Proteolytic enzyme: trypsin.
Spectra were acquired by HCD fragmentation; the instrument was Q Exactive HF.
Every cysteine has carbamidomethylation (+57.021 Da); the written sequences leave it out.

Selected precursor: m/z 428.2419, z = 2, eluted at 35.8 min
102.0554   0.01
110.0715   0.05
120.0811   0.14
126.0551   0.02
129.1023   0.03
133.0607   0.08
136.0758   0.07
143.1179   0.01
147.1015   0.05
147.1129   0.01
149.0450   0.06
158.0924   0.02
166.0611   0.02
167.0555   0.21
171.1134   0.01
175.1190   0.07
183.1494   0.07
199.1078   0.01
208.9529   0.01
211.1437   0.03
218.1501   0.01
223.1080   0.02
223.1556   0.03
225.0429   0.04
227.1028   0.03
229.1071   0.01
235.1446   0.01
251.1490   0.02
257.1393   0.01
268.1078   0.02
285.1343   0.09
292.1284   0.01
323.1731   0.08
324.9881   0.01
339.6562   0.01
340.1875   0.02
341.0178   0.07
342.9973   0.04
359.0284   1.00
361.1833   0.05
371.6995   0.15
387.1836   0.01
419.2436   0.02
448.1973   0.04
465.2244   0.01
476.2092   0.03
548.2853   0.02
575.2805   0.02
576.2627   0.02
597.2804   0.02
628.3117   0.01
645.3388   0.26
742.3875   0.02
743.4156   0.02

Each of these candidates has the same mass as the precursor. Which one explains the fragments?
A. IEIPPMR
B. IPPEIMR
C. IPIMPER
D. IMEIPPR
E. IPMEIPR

B, peptide IPPEIMR.

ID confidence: 98%
Peak assignments: {"645.3388": "y5", "371.6995": "y6 2+", "323.1731": "y5 2+", "175.1190": "y1", "183.1494": "a2", "211.1437": "b2", "419.2436": "y3", "742.3875": "y6", "548.2853": "y4", "158.0924": "y1-NH3", "340.1875": "internal PEI", "102.0554": "imm E", "628.3117": "y5-NH3"}